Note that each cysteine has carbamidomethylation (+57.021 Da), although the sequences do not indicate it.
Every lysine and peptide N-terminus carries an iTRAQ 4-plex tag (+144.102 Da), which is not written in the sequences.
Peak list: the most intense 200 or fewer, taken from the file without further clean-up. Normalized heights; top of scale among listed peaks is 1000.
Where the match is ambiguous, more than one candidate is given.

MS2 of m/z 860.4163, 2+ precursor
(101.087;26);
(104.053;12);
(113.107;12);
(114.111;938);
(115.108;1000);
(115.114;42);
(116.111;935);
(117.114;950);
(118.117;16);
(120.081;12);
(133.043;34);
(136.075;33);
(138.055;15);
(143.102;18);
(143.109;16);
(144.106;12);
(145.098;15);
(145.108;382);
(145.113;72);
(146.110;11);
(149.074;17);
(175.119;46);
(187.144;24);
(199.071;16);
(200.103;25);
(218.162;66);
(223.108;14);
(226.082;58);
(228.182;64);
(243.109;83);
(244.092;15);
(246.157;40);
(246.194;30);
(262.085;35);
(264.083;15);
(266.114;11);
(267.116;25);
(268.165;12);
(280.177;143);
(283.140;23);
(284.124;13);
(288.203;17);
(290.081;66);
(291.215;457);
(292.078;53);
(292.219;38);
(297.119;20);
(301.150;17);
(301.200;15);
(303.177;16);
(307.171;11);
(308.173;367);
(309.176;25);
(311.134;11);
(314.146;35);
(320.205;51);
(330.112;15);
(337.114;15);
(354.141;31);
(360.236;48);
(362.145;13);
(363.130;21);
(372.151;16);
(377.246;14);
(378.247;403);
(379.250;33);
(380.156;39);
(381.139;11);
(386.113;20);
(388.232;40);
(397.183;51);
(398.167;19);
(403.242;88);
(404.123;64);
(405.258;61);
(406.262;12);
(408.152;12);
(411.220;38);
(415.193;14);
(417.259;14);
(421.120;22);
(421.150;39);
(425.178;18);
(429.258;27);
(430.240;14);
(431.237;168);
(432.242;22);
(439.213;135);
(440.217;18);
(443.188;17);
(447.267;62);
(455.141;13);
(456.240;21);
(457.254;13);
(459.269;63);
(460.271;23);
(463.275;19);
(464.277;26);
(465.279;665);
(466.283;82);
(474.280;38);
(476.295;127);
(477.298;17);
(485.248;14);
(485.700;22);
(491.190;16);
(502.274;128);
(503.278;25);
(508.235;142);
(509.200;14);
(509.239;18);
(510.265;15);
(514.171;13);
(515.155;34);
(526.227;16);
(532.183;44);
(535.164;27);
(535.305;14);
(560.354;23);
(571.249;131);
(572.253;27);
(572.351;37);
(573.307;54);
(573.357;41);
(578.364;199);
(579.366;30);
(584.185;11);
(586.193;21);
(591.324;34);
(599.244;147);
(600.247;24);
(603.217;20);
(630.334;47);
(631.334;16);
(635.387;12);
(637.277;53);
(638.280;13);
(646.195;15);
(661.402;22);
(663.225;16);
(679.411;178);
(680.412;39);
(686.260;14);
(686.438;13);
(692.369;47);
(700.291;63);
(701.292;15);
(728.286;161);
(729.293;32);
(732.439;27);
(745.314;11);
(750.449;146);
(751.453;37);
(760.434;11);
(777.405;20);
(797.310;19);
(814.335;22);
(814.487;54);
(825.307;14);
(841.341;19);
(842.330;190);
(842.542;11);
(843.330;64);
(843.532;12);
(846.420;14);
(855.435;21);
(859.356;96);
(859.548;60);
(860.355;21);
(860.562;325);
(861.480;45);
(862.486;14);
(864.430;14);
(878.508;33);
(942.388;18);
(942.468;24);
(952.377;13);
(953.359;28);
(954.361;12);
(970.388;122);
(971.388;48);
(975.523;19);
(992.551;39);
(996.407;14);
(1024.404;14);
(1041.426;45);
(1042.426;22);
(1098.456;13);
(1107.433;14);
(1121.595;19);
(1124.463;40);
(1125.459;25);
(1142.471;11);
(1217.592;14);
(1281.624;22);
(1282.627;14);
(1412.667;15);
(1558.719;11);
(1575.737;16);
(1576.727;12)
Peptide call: YMCENQATISSK (confidence 0.99)
Formula: C66[13C]6H118N18[15N]2O24S2 | Bond coverage: 11 of 11 | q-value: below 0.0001 | Organism: Mus musculus | Observed mass: 1718.818 Da | Order not shown by the fragments: none
Fragment annotation:
291.215  y1 +K
378.247  y2 +S
465.279  y3 +S
578.364  y4 +I
679.411  y5 +T
750.449  y6 +A
878.508  y7 +Q
992.551  y8 +N
1121.595  y9 +E
1281.624  y10 +C
1412.667  y11 +M
308.173  b1 +Y
439.213  b2 +M
599.244  b3 +C
728.286  b4 +E
842.330  b5 +N
970.388  b6 +Q
1041.426  b7 +A
1142.471  b8 +T
360.236  y2-18
447.267  y3-18
560.354  y4-18
661.402  y5-18
732.439  y6-18
975.523  y8-17
825.307  b5-17
952.377  b6-18
953.359  b6-17
1024.404  b7-17
1124.463  b8-18
280.177  a1
411.220  a2
571.249  a3
700.291  a4
814.335  a5
942.388  a6
200.103  internal QA
226.082  internal EN-18
243.109  internal NQ
244.092  internal EN
262.085  internal CE-28
264.083  internal MC-28
283.140  internal QAT-18
290.081  internal CE
292.078  internal MC
301.150  internal QAT
314.146  internal NQA
354.141  internal ENQ-18
372.151  internal ENQ
386.113  internal CEN-18
404.123  internal CEN
415.193  internal NQAT
421.120  internal MCE
443.188  internal ENQA
532.183  internal CENQ
535.164  internal MCEN
104.053  M immonium
133.043  C(cam) immonium
136.075  Y immonium
145.108  intact tag
114.111  reporter ion
115.108  reporter ion
115.114  reporter ion
116.111  reporter ion
117.114  reporter ion
118.117  reporter ion iso1
146.110  intact tag iso1
292.219  y1 iso1
309.176  b1 iso1
379.250  y2 iso1
440.217  b2 iso1
466.283  y3 iso1
572.253  a3 iso1
579.366  y4 iso1
600.247  b3 iso1
680.412  y5 iso1
701.292  a4 iso1
729.293  b4 iso1
751.453  y6 iso1
843.330  b5 iso1
954.361  b6-17 iso1
971.388  b6 iso1
1042.426  b7 iso1
1125.459  b8-18 iso1
1282.627  y10 iso1

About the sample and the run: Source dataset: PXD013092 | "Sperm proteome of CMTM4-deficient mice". The biological source of the sample is Mus musculus. Conditions of this sample: material: sperm; itraq mix: Cmtm4 knockout and wild type. The protease here was trypsin. The experiment used Q Exactive as its mass spectrometer.